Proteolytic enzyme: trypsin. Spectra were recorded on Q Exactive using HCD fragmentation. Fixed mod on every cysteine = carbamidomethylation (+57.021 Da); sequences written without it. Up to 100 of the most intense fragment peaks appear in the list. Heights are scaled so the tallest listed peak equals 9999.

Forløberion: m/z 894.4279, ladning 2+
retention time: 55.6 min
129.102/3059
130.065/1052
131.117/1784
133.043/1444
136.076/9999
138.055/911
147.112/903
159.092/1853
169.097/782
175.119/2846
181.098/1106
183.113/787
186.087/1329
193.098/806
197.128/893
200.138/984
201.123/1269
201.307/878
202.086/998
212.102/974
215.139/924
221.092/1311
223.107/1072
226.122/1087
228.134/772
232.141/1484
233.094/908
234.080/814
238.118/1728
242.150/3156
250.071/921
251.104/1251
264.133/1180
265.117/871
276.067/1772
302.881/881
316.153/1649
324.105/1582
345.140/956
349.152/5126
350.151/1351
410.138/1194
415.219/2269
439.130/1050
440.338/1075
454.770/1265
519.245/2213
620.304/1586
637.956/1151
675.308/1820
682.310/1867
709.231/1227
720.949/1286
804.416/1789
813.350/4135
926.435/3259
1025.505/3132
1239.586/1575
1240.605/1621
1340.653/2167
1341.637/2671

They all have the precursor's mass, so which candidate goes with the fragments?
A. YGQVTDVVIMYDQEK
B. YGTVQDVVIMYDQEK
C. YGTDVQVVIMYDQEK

Answer: A, YGQVTDVVIMYDQEK. Matched b and y ion counts: 11 for A, 9 for B and 7 for C.

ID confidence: 0.99
Marked peaks:
147.11 → y1
519.25 → y4
682.31 → y5
813.35 → y6
926.44 → y7
1025.51 → y8
1239.59 → y10
620.30 → y10²⁺
1340.65 → y11
221.09 → b2
349.15 → b3
129.10 → y1-H2O
193.10 → a2
316.15 → int(VTD)
410.14 → int(MYD)
415.22 → int(VTDV)
136.08 → imm Y